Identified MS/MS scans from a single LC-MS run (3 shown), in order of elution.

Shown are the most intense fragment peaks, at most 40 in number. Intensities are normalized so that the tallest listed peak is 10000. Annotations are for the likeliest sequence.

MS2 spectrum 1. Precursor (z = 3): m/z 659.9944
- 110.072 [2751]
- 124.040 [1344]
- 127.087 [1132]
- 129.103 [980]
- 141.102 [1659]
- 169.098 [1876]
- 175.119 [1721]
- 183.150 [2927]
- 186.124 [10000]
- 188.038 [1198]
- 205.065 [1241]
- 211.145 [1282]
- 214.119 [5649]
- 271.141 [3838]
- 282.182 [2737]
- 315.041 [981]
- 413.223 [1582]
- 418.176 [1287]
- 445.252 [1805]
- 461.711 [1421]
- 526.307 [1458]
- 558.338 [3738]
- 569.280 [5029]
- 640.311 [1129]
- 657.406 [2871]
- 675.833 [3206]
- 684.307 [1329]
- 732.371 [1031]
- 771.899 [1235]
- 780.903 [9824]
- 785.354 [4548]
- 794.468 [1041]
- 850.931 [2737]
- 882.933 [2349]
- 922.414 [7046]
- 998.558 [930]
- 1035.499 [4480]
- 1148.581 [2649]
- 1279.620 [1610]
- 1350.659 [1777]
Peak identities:
175.119	y1
569.280	y5
684.307	y6
785.354	y7
922.414	y8
461.711	y8^2
1035.499	y9
1148.581	y10
1279.620	y11
640.311	y11^2
1350.659	y12
675.833	y12^2
732.371	y13^2
780.903	y14^2
882.933	y16^2
214.119	b2
271.141	b3
418.176	b4
771.899	y14-H2O^2
850.931	y16-CH4SO^2
186.124	a2
183.150	internal PI-CO
205.065	internal GM(ox)
211.145	internal PI
282.182	internal PIA
413.223	internal PIAM
526.307	internal PIAML
110.072	immonium H
Ranked matches:
#1 NVGM(ox)PIAMLLHTDGAHER (99%)
From protein: Bifunctional methylenetetrahydrofolate dehydrogenase/cyclohydrolase, mitochondrial (MTHFD2, P13995)
Protein positions: 204-221
Residues the ladder does not order: N1-V2, G14-E17

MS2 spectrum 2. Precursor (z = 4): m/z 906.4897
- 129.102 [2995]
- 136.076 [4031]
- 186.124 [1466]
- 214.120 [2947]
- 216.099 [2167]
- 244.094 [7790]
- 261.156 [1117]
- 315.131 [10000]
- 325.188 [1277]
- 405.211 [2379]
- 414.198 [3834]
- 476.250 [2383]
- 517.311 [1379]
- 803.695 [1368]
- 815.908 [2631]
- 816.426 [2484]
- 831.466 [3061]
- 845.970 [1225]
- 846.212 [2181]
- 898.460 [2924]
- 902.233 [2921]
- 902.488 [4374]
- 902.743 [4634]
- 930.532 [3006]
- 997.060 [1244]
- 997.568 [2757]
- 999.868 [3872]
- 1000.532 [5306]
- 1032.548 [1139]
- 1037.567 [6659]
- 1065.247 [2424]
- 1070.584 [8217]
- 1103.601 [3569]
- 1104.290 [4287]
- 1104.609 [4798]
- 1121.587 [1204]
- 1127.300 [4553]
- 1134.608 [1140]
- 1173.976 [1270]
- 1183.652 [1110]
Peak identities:
261.156	y2
405.211	y4
476.250	y5
815.908	y14^2
999.868	y26^3
1037.567	y27^3
1070.584	y28^3
1103.601	y29^3
1127.300	y30^3
244.094	b2
315.131	b3
414.198	b4
997.060	b18^2
1121.587	b30^3
129.102	y1-H2O
216.099	a2
902.233	precursor-NH3^4
902.488	precursor-NH3^4+i
902.743	precursor-NH3^4+2i
997.568	b18^2+i
Ranked matches:
#1 NEAVVISGRKLAQQIKQEVRQEVEEWVASGNK (90%)
From protein: Bifunctional methylenetetrahydrofolate dehydrogenase/cyclohydrolase, mitochondrial (MTHFD2, P13995)
Protein positions: 35-66
Residues the ladder does not order: N1-E2, S7-E18, V19-V27, S29-G30, N31-K32

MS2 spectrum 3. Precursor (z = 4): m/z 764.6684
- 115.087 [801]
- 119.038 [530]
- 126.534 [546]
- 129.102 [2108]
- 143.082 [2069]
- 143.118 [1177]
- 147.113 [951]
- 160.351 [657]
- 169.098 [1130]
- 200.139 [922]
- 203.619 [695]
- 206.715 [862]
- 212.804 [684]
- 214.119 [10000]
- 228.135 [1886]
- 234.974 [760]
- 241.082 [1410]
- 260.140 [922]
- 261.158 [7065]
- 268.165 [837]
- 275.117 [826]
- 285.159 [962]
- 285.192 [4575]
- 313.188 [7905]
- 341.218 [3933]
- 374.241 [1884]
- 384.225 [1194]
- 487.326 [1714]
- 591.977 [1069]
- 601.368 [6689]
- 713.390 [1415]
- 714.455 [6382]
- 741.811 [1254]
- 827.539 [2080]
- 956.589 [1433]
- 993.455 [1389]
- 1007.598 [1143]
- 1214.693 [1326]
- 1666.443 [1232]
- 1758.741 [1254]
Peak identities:
147.113	y1
261.158	y2
374.241	y3
487.326	y4
601.368	y5
714.455	y6
827.539	y7
956.589	y8
143.082	b2
214.119	b3
313.188	b4
129.102	y1-H2O
115.087	a2
285.192	a4
169.098	internal PA
200.139	internal IN-CO
228.135	internal IN
285.159	internal GIN
341.218	internal LLN
384.225	internal VGIN
Ranked matches:
#1 AAAVVGINSETIMKPASISEEELLNLINK isolated at M+1 (90%)
From protein: Bifunctional methylenetetrahydrofolate dehydrogenase/cyclohydrolase, mitochondrial (MTHFD2, P13995)
Protein positions: 91-119
Residues the ladder does not order: V5-E21

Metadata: Derived from Homo sapiens. The digest was prepared with trypsin. MS2 fragmentation method: HCD.